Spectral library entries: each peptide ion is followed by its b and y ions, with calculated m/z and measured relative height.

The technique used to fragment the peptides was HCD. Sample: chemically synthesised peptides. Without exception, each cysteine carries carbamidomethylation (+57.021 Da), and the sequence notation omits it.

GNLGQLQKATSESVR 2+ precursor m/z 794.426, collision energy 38
172.072 68 b2
175.119 33 y1
274.187 7 y2
285.156 29 b3
342.177 16 b4
361.219 28 y3
439.241 6 y8^2
470.236 9 b5
490.262 9 y4
503.270 1 y9^2
559.812 2 y10^2
577.294 24 y5
583.320 8 b6
623.841 1 y11^2
652.352 12 y12^2
678.342 50 y6
708.894 7 y13^2
711.378 1 b7
749.379 100 y7
877.474 78 y8
910.510 3 b9
1005.532 74 y9
1118.616 61 y10
1246.675 12 y11
1303.696 34 y12
1314.665 1 b13
1416.781 2 y13

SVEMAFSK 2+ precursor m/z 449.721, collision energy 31
147.113 11 y1
187.108 43 b2
234.145 41 y2
316.150 7 b3
381.213 36 y3
452.250 32 y4
583.291 33 y5
712.333 100 y6
811.402 2 y7

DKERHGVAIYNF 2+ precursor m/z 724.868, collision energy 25
166.086 4 y1
244.129 3 b2
280.129 30 y2
373.172 4 b3
443.193 26 y3
447.233 25 b8^2
503.775 48 b9^2
529.273 6 b4
556.277 4 y4
585.307 73 b10^2
603.307 5 y10^2
627.314 3 y5
642.328 100 b11^2
666.332 11 b5
667.354 22 y11^2
723.353 3 b6
822.422 21 b7
893.459 19 b8
920.462 5 y8
1006.543 48 b9
1076.564 4 y9
1169.606 19 b10
1205.606 4 y10

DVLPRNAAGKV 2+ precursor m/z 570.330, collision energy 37
118.086 5 y1
215.103 100 b2
246.181 21 y2
303.203 12 y3
328.187 6 b3
348.195 11 b6^2
374.240 3 y4
383.714 1 b7^2
406.741 14 y8^2
425.239 1 b4
445.277 2 y5
463.283 14 y9^2
511.791 1 b10^2
512.817 3 y10^2
559.320 1 y6
581.341 4 b5
695.383 82 b6
715.421 3 y7
766.421 12 b7
812.474 63 y8
837.458 29 b8
894.479 38 b9
925.558 15 y9
1022.574 5 b10

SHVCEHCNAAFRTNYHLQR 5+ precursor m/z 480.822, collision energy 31
175.119 32 y1
208.634 3 y3^2
225.098 100 b2
277.164 17 y4^2
303.178 35 y2
324.167 19 b3
358.696 2 y5^2
375.653 9 b6^2
416.262 89 y3
435.899 2 y10^3
455.668 7 b7^2
459.578 7 y11^3
466.241 4 y7^2
484.197 8 b4
512.690 12 b8^2
544.291 3 y8^2
548.208 6 b9^2
550.935 11 y13^3
553.320 21 y4
562.240 18 b14^3
596.622 25 y14^3
613.240 13 b5
616.595 7 b15^3
617.826 20 y9^2
639.636 6 y15^3
653.344 38 y10^2
688.863 34 y11^2
692.979 37 y16^3
716.384 9 y5
745.884 25 y12^2
750.299 3 b6
825.900 32 y13^2
842.857 15 b14^2
894.429 7 y14^2
931.474 3 y7

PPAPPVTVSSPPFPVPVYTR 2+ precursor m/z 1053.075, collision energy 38
175.119 27 y1
195.113 56 b2
266.150 80 b3
363.203 56 b4
439.230 15 y3
538.298 26 y4
586.827 18 y10^2
635.351 33 y5
734.420 10 y6
831.472 35 y7
1004.549 39 y19^2
1075.594 21 y9
1172.646 100 y10
1259.678 22 y11
1346.710 49 y12
1445.779 21 y13
1546.826 27 y14
1645.895 10 y15
1742.948 36 y16
1911.037 18 y18

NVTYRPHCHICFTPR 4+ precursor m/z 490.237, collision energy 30
175.119 19 y1
214.119 9 b2
272.172 10 y2
373.219 3 y3
397.205 3 y6^2
465.734 4 y7^2
494.240 4 y11^3
520.288 15 y4
545.750 8 y8^2
548.594 30 y12^3
582.277 100 y13^3
583.270 25 b9^2
615.300 10 y14^3
634.331 4 b5
662.806 8 y10^2
680.318 38 y5
793.403 15 y6